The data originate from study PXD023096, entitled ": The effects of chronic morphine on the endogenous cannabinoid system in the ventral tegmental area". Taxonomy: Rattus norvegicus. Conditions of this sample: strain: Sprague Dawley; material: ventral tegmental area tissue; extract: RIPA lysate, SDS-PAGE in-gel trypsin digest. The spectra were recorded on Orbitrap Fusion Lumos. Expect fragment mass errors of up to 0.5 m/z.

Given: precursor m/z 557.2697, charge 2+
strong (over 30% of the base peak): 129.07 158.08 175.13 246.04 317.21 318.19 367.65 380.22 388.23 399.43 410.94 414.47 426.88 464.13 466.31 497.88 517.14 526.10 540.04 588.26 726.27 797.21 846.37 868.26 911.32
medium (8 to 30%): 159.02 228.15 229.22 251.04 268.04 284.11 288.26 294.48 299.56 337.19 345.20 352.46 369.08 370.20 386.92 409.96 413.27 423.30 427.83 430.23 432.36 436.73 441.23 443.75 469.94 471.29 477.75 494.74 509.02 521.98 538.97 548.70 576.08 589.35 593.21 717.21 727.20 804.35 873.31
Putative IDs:
#1 [Ammonia-loss]-QREEAEAAAR	near certain, 99%
Formula: C44H72N16O18
Error: +3.4 ppm
Share of listed intensity explained: 41%
From protein: Neurofilament heavy polypeptide (Nefh, P16884)
Precursor neutral mass: 1112.525 Da
Stretches of unproven order: Q1-R2
Peak assignments:
m/z 175.13: y(1)+
m/z 228.15: y(2)-H2O+
m/z 246.04: y(2)+
m/z 251.04: b(2)-NH3+
m/z 268.04: b(2)+
m/z 317.21: y(3)+
m/z 369.08: a(3)+
m/z 370.20: y(4)-H2O+
m/z 388.23: y(4)+
m/z 509.02: b(4)-NH3+
m/z 517.14: y(5)+
m/z 526.10: b(4)+
m/z 588.26: y(6)+
m/z 589.35: y(6)+ M+1
m/z 717.21: y(7)+
m/z 726.27: b(6)+
m/z 727.20: b(6)+ M+1
m/z 797.21: b(7)+
m/z 846.37: y(8)+
m/z 868.26: b(8)+